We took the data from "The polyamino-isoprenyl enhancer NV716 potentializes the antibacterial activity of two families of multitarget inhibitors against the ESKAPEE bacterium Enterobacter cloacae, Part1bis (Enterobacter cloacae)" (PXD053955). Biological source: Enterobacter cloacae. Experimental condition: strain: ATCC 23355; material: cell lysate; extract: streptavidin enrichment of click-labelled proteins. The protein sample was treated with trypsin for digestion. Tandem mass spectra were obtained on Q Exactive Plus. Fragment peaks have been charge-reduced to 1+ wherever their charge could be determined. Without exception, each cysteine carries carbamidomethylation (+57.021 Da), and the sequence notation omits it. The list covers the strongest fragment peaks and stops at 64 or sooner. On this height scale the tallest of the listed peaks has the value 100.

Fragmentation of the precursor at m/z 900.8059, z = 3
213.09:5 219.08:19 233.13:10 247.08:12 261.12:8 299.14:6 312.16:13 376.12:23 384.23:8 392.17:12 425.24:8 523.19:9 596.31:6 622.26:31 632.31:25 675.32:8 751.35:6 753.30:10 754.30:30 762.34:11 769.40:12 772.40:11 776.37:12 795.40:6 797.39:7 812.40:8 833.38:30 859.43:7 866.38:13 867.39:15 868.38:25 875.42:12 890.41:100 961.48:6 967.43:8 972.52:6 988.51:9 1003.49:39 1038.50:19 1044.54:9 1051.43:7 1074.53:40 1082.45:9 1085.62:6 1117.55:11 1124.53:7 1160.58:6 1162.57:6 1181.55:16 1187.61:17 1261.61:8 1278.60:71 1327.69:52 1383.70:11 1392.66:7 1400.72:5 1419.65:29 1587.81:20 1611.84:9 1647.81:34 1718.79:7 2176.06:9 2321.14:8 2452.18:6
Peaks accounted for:
632.31,y6
776.37,y8
833.38,y9
890.41,y10
1003.49,y11
1074.53,y12
1187.61,y13
1611.84,y17
1044.54,y21 2+
961.48,b9
1400.72,b13
596.31,b6-NH3
1383.70,b13-NH3
299.14,int(GGSP)
312.16,int(PDV)
425.24,int(PDVI)
Plausible peptides:
#1 K(+43.01)GAELANSFKPDVIIALGGGSPMDAAK (low, 40%)
Observed mass: 2699.396 Da